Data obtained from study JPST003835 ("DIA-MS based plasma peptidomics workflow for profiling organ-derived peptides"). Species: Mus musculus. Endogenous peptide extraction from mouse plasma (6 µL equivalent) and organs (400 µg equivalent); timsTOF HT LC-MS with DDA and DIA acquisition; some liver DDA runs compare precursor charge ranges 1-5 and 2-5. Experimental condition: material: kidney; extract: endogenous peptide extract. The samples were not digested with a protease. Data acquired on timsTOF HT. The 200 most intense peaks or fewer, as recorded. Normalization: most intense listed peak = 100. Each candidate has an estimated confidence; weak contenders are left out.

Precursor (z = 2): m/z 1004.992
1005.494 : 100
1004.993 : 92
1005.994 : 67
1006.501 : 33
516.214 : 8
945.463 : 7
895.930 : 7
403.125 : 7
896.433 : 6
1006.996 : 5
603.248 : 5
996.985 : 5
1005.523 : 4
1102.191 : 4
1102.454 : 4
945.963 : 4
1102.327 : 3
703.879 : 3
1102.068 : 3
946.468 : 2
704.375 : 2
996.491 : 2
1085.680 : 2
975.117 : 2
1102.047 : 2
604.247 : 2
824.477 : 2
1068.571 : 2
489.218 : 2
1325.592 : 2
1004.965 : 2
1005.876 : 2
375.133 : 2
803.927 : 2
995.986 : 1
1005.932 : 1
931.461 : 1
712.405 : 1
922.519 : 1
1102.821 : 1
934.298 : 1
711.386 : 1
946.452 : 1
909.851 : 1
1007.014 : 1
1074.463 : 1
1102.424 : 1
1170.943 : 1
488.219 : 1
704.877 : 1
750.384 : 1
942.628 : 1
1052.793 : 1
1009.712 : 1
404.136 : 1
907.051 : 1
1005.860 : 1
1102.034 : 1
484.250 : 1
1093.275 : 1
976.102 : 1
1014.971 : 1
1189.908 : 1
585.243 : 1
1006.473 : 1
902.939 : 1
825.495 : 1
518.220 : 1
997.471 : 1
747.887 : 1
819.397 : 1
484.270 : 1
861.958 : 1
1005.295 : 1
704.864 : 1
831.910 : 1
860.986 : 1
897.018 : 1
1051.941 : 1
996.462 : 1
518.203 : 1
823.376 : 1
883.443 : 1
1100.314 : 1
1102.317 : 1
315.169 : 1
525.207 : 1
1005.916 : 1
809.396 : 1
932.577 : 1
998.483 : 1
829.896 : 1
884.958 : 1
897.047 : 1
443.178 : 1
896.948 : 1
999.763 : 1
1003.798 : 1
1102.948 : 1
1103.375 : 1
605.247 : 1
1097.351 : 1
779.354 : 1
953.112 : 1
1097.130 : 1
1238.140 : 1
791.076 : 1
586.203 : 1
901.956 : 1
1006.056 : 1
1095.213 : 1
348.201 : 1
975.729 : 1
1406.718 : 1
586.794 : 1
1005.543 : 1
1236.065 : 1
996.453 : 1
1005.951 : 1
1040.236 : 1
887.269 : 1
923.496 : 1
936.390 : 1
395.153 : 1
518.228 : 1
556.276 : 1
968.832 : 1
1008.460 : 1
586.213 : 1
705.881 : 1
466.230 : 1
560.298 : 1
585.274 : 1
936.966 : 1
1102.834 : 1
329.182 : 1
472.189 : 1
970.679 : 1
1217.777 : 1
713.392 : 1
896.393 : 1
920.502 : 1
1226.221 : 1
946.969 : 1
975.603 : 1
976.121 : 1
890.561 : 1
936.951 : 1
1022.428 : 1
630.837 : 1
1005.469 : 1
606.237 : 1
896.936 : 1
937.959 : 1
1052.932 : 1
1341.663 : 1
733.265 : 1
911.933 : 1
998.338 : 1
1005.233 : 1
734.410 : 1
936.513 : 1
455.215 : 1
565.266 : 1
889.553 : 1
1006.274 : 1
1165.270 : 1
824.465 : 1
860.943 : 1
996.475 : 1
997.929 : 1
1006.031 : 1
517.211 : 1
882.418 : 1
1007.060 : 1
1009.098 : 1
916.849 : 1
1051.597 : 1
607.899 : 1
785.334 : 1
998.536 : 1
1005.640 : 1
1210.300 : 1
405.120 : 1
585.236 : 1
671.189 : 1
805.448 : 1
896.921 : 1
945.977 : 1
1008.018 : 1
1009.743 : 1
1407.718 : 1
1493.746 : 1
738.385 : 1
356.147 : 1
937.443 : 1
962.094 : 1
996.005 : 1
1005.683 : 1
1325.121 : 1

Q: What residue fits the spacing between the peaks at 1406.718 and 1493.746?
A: Peak-to-peak difference 87.028; matches serine (S), residue mass 87.032.

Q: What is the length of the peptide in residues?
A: 17 residues.

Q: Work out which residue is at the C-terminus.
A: T, threonine.

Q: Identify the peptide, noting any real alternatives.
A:
- (+42.01)-MDNLSPEEVQLRAHQVT (0.99)

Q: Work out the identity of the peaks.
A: 315.169 = internal NLS, 329.182 = y3-H2O, 356.147 = internal PEE, 375.133 = a3, 403.125 = b3, 443.178 = internal SPEE, 455.215 = internal PEEV, 484.250 = y4, 488.219 = a4, 516.214 = b4, 585.243 = b5-H2O, 586.213 = b5-NH3, 603.248 = b5, 604.247 = b5 isotope, 605.247 = b5 2nd isotope, 703.879 = y12++, 704.375 = y12++ isotope, 704.877 = y12++ 2nd isotope, 711.386 = y6, 738.385 = y13-H2O++, 803.927 = y14++, 823.376 = b14-NH3++, 824.477 = y7, 831.910 = b14++, 860.943 = y15++, 895.930 = b15++, 896.433 = b15++ isotope, 896.936 = b15++ 2nd isotope, 936.951 = b16-NH3++, 945.463 = b16++, 945.963 = b16++ isotope, 946.468 = b16++ 2nd isotope, 946.969 = b16++ 3rd isotope, 995.986 = prec-H2O++, 996.462 = prec-NH3++, 1004.993 = prec++, 1051.597 = y9, 1406.718 = y12, 1407.718 = y12 isotope, 1493.746 = y13

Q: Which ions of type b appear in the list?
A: b3, b4, b5, b14, b15 and b16.

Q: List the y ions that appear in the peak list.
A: y4, y6, y7, y9, y12, y13, y14 and y15.